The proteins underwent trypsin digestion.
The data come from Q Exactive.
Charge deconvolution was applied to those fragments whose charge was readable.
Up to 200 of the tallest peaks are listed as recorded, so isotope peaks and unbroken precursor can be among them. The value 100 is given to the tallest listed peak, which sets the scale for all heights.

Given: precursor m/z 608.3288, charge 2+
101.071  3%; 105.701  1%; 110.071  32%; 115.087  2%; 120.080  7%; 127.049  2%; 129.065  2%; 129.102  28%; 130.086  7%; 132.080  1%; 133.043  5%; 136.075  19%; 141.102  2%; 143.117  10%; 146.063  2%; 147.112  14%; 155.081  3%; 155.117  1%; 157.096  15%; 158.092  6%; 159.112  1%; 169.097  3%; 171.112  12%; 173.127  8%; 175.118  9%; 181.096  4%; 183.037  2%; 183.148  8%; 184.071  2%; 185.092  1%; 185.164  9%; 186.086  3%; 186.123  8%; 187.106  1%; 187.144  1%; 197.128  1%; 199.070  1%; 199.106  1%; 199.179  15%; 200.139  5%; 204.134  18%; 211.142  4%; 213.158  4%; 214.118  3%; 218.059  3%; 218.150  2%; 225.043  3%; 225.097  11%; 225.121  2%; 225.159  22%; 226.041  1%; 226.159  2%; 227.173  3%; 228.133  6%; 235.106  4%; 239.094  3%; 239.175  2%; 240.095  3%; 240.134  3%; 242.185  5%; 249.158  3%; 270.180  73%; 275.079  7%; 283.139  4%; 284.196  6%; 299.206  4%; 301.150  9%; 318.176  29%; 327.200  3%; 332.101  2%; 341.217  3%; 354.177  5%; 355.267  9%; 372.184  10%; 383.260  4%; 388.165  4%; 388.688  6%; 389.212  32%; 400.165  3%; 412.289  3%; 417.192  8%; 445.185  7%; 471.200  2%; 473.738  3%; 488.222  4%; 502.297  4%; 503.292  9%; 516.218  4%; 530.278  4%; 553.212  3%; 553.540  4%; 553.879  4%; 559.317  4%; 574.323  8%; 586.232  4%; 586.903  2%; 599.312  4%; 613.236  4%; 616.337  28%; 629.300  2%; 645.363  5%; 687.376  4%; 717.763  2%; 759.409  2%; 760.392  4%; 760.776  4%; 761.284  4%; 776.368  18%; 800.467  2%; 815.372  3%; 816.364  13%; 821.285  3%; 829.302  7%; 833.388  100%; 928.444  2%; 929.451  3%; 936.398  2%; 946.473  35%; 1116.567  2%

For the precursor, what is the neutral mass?
The neutral mass is 1214.643 Da, from (m/z − 1.00728) × 2.

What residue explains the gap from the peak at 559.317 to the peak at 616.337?
The spacing comes out at 57.020. That corresponds to glycine (G), residue mass 57.021.

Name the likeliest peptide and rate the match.
VGIIGC[Carbamidomethyl]GGIANGK 99%

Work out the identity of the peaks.
129.102 is a(2), 130.086 is y(1)-NH3, 133.043 is immonium C(cam), 143.117 is internal GI-CO, 147.112 is y(1), 157.096 is b(2), 158.092 is internal AN-CO, 171.112 is internal GI, 186.086 is internal AN, 186.123 is y(2)-H2O, 187.106 is y(2)-NH3, 199.179 is internal II-CO, 204.134 is y(2), 218.059 is internal GC[Carbamidomethyl], 227.173 is internal II, 228.133 is internal GGI, 242.185 is a(3), 270.180 is b(3), 275.079 is internal GC[Carbamidomethyl]G, 284.196 is internal GII, 301.150 is y(3)-NH3, 318.176 is y(3), 332.101 is internal GC[Carbamidomethyl]GG, 341.217 is internal GIIG, 355.267 is a(4), 372.184 is y(4)-NH3, 383.260 is b(4), 388.165 is internal IGC[Carbamidomethyl]G, 388.688 is y(8)++, 389.212 is y(4), 473.738 is y(10)++, 502.297 is y(5), 530.278 is y(11)++, 559.317 is y(6), 599.312 is y(7)-NH3, 616.337 is y(7), 776.368 is y(8), 816.364 is y(9)-NH3, 833.388 is y(9), 929.451 is y(10)-NH3, 946.473 is y(10), 1116.567 is y(12)